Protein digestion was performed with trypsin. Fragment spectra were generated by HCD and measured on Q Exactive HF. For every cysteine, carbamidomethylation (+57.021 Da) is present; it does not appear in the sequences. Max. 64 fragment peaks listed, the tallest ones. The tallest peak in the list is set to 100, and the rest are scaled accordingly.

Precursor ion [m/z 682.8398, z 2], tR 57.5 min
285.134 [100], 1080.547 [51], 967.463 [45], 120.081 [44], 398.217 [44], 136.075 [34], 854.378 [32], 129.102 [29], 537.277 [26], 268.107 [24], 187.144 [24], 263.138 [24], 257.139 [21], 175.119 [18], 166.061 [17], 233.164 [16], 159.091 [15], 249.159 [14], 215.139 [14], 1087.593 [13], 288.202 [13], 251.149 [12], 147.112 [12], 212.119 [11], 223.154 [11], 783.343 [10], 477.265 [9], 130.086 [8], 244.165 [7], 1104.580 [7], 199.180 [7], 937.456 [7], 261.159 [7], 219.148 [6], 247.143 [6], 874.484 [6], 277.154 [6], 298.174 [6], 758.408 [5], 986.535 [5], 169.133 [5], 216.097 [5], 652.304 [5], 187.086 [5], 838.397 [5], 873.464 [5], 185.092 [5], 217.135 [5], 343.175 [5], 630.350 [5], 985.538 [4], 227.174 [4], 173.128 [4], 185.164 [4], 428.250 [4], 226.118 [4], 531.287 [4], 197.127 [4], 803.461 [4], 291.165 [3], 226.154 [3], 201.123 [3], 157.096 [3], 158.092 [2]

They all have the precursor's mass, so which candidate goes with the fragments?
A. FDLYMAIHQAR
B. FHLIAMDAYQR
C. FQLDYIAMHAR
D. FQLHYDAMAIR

B - FHLIAMDAYQR.

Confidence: high
Interpreted peaks: 120.081: F immonium, 136.075: Y immonium, 158.092: y1-NH3, 175.119: y1, 199.180: int. LI-CO, 223.154: int. HL-CO, 227.174: int. LI, 251.149: int. HL, 257.139: a2, 285.134: b2, 398.217: b3, 537.277: y4, 652.304: y5, 783.343: y6, 854.378: y7, 967.463: y8, 1080.547: y9